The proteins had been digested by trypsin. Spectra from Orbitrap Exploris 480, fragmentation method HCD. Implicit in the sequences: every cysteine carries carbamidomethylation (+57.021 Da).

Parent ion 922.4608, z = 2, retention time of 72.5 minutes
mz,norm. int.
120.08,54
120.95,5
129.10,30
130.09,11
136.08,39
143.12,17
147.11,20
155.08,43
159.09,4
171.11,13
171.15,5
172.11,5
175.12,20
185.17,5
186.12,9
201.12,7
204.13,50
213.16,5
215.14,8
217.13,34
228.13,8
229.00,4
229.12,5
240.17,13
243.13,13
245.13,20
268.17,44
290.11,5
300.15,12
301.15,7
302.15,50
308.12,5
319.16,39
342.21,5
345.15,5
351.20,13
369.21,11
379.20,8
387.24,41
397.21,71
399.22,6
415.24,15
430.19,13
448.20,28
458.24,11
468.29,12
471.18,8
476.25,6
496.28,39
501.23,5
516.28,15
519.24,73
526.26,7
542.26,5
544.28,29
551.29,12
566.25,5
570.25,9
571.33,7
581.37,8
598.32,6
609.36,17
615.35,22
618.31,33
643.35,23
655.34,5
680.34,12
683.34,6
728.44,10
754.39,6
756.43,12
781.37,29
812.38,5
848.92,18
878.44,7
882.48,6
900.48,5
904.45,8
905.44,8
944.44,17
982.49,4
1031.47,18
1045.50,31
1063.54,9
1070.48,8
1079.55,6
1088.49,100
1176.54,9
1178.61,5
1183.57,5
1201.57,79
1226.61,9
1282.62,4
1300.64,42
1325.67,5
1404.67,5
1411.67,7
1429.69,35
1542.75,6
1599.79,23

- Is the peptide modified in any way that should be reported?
  No, none.

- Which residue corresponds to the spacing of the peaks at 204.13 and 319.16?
  The step is 115.03; aspartate (D) has residue mass 115.03 and matches it.

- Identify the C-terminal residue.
  The residue is lysine (K).

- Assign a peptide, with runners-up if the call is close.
  FPGLEVLGSYYVAEDGK, probability 99%

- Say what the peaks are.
  imm(F)	120.08
y1-18	129.10
y1-17	130.09
imm(Y)	136.08
int. GL-28	143.12
y1	147.11
int. PG	155.08
int. GL	171.11
int. VL-28	185.17
y2-18	186.12
int. EV-28	201.12
y2	204.13
int. VL	213.16
int. LE-28	215.14
a2	217.13
int. EV	229.12
int. LE	243.13
b2	245.13
int. PGL	268.17
int. GSY-18	290.11
int. GLE	300.15
y3-18	301.15
b3	302.15
int. GSY	308.12
y3	319.16
a4	387.24
int. PGLE	397.21
int. GLEV	399.22
b4	415.24
y4-18	430.19
y4	448.20
int. GSYY	471.18
int. PGLEV	496.28
y5-18	501.23
a5	516.28
y5	519.24
b5-18	526.26
b5	544.28
int. PGLEVL	609.36
a6	615.35
y6	618.31
b6	643.35
b7	756.43
y7	781.37
y16^2	848.92
b9	900.48
y8	944.44
y9	1031.47
b10	1063.54
y10-18	1070.48
y10	1088.49
y11-18	1183.57
y11	1201.57
b11	1226.61
y12	1300.64
b12	1325.67
y13-18	1411.67
y13	1429.69
y15	1599.79

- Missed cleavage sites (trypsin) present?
  No missed sites.